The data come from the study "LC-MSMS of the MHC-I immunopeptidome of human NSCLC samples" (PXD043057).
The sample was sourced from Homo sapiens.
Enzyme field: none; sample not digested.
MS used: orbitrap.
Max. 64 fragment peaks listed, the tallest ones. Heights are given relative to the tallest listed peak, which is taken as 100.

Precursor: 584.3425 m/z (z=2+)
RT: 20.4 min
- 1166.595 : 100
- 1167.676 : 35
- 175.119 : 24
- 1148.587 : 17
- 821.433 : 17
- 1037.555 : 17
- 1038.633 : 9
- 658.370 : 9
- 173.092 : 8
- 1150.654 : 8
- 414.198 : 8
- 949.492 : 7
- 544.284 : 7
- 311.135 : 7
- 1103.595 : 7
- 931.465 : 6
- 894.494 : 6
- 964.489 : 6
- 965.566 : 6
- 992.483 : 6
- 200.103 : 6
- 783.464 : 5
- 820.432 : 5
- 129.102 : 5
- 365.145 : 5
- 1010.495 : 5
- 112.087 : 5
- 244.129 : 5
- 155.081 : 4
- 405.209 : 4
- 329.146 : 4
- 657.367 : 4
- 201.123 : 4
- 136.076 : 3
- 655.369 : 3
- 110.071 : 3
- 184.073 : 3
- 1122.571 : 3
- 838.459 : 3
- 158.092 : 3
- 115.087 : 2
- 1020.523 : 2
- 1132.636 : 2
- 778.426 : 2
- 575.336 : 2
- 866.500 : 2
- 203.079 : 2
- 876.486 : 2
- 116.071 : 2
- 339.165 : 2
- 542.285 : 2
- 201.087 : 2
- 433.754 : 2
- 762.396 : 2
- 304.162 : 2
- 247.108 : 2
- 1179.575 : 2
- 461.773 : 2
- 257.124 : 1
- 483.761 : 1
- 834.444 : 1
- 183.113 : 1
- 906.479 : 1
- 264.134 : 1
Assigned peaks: [(175.12, "y1"), (542.29, "y4"), (655.37, "y5"), (783.46, "y6"), (1038.63, "y8"), (894.49, "b7"), (158.09, "y1-NH3"), (461.77, "y7-NH3++"), (876.49, "b7-H2O"), (201.12, "a2"), (866.50, "a7"), (575.34, "p-H2O++"), (1167.68, "p"), (110.07, "imm H"), (112.09, "imm R-NH3")]
First choice: EVRKLMHVR (fairly confident)
Theoretical neutral mass: 1166.6706 Da
Bonds covered: 6 of 8
Taxon: Homo sapiens
Observed mass: 1166.670 Da